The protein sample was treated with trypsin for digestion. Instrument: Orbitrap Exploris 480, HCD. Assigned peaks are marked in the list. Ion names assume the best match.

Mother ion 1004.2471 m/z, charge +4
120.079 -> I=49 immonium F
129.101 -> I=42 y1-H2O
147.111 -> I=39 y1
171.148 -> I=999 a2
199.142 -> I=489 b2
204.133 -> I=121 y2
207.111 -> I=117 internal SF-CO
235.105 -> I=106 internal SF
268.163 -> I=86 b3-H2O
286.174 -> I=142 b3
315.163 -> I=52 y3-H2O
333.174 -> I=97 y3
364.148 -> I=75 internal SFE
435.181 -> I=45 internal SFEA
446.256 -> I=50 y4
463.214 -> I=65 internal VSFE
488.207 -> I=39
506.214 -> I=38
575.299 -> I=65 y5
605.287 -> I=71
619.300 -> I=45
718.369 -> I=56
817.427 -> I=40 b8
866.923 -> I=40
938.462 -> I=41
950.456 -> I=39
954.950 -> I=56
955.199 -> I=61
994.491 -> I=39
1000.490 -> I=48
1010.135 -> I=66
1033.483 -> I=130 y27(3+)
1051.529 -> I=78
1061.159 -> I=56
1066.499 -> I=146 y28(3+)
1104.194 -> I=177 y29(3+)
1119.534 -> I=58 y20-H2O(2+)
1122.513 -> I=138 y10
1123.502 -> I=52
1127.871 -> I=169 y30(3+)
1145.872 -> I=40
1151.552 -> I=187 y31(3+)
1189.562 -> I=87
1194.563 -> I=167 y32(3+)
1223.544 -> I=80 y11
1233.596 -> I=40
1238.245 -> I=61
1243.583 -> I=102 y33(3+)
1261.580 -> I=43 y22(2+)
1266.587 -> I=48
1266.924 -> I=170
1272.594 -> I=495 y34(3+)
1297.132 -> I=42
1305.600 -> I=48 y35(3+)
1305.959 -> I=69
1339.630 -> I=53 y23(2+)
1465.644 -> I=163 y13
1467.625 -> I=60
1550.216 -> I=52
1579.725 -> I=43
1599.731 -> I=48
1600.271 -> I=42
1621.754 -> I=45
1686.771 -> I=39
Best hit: VVSFEAALVAYADREHAELLNHINQTGNFNDEIEGK (firm)
Modified residues: none; Calculated mass: 4012.9555 Da; Cleavages seen: 19 of 35; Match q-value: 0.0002; Observed mass: 4012.959 Da; Residues whose order the peaks leave open: A10-D13, E15-I23, N24-Q25, G27-D31